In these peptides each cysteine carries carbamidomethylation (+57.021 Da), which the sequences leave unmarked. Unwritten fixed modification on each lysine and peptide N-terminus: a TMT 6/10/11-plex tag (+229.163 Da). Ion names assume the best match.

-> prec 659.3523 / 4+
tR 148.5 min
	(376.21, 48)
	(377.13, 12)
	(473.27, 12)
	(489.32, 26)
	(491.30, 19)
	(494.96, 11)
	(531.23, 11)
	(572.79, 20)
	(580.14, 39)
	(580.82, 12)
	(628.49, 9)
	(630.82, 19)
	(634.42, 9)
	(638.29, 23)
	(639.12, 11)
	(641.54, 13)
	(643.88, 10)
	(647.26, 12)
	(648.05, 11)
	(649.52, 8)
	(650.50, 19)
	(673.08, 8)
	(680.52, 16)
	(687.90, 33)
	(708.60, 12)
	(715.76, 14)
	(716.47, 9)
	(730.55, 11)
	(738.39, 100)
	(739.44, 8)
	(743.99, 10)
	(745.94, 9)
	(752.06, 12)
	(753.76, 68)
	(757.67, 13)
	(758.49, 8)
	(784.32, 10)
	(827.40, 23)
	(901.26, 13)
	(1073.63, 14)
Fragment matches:
* 376.21 = y1
* 489.32 = y2
* 494.96 = y7^2
* 580.14 = y9^2
* 630.82 = y10^2
* 680.52 = y11^2
* 745.94 = y12^2
* 827.40 = y13^2
* 687.90 = b10^2
* 738.39 = b11^2
* 1073.63 = b18^2
* 716.47 = y4-NH3
* 638.29 = b4-NH3 or b9^2
* 377.13 = y1+i
ID: EQAPNLVYMVTGNPASDEIK
Est. probability: 0.90
Error: +0.9 ppm
Cleavages seen: 8 of 19
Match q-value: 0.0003
Source protein: von Willebrand factor (VWF, P04275)
Location: 1598-1617
Organism: Homo sapiens
Observed mass: 2633.380 Da

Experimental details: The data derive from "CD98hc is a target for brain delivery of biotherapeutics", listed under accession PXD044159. Sampled organism(s): Homo sapiens. Digestion protease: trypsin. These are CID spectra acquired on Orbitrap Fusion. Expect fragment mass errors of up to 0.5 m/z.